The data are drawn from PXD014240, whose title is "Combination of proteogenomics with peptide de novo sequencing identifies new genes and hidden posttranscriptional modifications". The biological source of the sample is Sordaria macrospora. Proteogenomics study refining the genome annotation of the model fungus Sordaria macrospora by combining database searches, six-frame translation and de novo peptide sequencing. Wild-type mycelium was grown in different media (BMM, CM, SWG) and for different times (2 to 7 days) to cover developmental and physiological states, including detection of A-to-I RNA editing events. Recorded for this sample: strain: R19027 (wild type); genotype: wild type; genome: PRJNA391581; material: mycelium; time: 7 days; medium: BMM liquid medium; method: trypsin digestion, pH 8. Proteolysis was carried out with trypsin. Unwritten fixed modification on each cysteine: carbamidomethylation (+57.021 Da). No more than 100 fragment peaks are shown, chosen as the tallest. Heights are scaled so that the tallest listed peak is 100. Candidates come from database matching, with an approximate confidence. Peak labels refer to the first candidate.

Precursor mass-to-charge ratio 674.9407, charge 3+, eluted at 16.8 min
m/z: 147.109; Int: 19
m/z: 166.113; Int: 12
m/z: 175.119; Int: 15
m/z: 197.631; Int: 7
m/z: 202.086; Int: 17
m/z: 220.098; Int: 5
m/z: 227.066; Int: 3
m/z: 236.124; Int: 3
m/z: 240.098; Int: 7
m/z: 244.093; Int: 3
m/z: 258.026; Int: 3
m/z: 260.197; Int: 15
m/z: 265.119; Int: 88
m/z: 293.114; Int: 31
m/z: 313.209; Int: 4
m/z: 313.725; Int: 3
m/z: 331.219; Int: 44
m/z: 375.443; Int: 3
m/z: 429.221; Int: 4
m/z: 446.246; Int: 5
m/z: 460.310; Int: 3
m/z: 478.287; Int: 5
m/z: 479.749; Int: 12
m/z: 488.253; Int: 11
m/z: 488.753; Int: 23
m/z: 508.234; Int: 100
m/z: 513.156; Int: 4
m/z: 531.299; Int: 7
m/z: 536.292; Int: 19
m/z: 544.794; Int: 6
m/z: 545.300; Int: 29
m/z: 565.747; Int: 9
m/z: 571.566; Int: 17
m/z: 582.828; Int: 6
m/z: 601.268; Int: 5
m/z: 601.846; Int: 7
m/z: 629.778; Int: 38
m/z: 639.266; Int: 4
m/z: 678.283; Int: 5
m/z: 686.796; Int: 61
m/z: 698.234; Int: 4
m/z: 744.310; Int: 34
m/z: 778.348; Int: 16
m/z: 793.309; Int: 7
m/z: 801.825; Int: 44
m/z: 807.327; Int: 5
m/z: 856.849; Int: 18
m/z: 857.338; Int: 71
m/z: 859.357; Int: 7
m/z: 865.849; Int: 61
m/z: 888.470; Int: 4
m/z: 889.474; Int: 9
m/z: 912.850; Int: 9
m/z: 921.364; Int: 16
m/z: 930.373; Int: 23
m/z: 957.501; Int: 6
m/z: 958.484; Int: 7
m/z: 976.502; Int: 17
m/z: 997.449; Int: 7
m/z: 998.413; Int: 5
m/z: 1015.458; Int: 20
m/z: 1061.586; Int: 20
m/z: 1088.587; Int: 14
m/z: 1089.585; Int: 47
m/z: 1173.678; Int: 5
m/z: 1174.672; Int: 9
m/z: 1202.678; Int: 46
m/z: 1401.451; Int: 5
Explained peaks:
| m/z | ion |
|---|---|
| 175.12 | y1 |
| 331.22 | y2 |
| 166.11 | y2²⁺ |
| 446.25 | y3 |
| 1015.46 | y8 |
| 508.23 | y8²⁺ |
| 565.75 | y9²⁺ |
| 601.27 | y10²⁺ |
| 629.78 | y11²⁺ |
| 686.80 | y12²⁺ |
| 744.31 | y13²⁺ |
| 801.83 | y14²⁺ |
| 865.85 | y15²⁺ |
| 930.37 | y16²⁺ |
| 293.11 | b2 |
| 313.21 | y2-H2O |
| 429.22 | y3-NH3 |
| 778.35 | y6-NH3 |
| 997.45 | y8-H2O |
| 678.28 | y12-NH3²⁺ |
| 793.31 | y14-NH3²⁺ |
| 856.85 | y15-H2O²⁺ |
| 857.34 | y15-NH3²⁺ |
| 921.36 | y16-H2O²⁺ |
| 265.12 | a2 |
| 244.09 | int(QD) |
Assignment: YEQDDNGADGYGYEDRR
Confidence in the match: 0.99
Elemental formula: C83H115N25O35; Mass error: +0.8 ppm; Backbone bonds with an ion: 12 of 16; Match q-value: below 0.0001; From protein: Uncharacterized protein (SMACR_02856, A0A8S8ZPR3); Residues: 698-714; Species: Sordaria macrospora; Order not shown by the fragments: G10-E14
Probable second peptide in the scan: IAHRPSPESLIK/2 at m/z 674.39, with y2 260.20, y4 460.31, b4 478.29, b8 888.47, b10 1088.59